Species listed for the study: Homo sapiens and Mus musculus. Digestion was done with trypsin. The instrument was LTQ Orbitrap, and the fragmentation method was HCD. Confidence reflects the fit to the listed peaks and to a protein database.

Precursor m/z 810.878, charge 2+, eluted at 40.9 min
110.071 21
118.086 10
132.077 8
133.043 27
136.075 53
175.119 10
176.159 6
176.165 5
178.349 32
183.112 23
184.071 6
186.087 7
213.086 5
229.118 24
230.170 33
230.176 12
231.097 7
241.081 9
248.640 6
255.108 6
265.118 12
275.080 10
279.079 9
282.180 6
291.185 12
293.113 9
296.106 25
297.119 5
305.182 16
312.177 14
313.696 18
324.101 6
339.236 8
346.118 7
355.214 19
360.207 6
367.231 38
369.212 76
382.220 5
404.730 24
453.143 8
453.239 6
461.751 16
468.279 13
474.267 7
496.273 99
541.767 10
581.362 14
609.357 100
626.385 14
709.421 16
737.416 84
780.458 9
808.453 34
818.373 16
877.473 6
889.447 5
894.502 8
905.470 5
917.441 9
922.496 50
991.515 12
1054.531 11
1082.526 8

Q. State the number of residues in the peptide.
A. A total of 11 residues.

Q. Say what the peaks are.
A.
609.357,b(3)
496.273,b(2)
737.416,b(4)
136.075,Y immonium
922.496,b(6)
367.231,b(1)
808.453,b(5)
230.170,intact tag
133.043,C(cam) immonium
296.106,internal C[+57.0215]Y-CO
404.730,b(5)++
229.118,y(2)-H2O
110.071,H immonium
709.421,a(4)
461.751,b(6)++
581.362,a(3)
468.279,a(2)
265.118,internal YE-CO
1054.531,a(7)
118.086,y(1)
541.767,b(7)++
275.080,internal NC[+57.0215]
293.113,internal YE
780.458,a(5)
894.502,a(6)
339.236,a(1)
1082.526,b(7)
453.143,internal C[+57.0215]YE
186.087,internal AN
346.118,internal ANC[+57.0215]
324.101,internal C[+57.0215]Y
453.239,b(6)-NH3++
905.470,b(6)-NH3

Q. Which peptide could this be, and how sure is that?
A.
  [+229.1629]-HELQANC[+57.0215]YEEV, confident, 99%

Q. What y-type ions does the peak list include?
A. y1.

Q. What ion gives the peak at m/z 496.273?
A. The annotation at m/z 496.273 is b(2), which stands for the first 2 residues (HE), charge 1+.

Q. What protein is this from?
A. Cofilin-1 (CFL1, P23528, Homo sapiens), residues 133 to 143 (other genes whose proteins hold it: 1).